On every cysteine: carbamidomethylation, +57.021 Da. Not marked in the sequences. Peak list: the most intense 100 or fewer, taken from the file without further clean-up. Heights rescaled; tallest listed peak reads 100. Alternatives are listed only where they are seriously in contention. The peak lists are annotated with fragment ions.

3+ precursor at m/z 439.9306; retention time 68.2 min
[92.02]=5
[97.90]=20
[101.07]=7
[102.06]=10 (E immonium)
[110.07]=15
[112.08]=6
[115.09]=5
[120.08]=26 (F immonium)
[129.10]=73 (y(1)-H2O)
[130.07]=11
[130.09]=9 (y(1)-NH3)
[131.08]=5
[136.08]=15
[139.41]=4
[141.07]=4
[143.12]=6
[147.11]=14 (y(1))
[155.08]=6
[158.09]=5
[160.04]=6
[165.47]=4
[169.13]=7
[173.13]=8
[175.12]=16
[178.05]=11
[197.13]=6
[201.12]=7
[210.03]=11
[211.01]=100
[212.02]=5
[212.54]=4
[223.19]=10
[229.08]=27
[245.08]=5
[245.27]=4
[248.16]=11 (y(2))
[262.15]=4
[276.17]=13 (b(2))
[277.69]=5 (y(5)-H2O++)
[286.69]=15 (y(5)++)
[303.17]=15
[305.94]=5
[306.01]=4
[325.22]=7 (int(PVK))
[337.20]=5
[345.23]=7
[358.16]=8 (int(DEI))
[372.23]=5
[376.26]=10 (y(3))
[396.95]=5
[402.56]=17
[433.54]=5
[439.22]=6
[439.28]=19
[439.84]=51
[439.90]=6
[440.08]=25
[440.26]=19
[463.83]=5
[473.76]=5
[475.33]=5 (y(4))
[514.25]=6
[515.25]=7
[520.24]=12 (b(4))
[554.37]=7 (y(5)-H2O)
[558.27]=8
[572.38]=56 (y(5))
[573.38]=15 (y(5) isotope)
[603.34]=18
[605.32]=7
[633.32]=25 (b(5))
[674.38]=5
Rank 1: FKDEIIPVKTK, probability 99%
Modifications: none; Calculated monoisotopic mass: 1316.7704 Da; Share of listed intensity explained: 35%; Protein: 3-ketoacyl-CoA thiolase 2, peroxisomal (PED1, Q56WD9); Protein positions: 234-244; Organism: Arabidopsis thaliana; Order not fixed by the main ion series: F1-K2, D3-E4

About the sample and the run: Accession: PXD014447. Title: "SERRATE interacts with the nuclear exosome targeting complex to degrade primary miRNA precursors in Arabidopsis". The analysed material came from Arabidopsis thaliana. Co-immunoprecipitation with tagged NEXT complex subunits (ZCCHC8A, ZCCHC8B, RBM7) and SERRATE from Arabidopsis flowers was used to identify interaction partners, compared with control IPs in wild-type Col-0. The study tests whether SERRATE recruits the nuclear exosome targeting complex to degrade primary miRNA precursors. Protein digestion was performed with trypsin. The measurements were made on Q Exactive.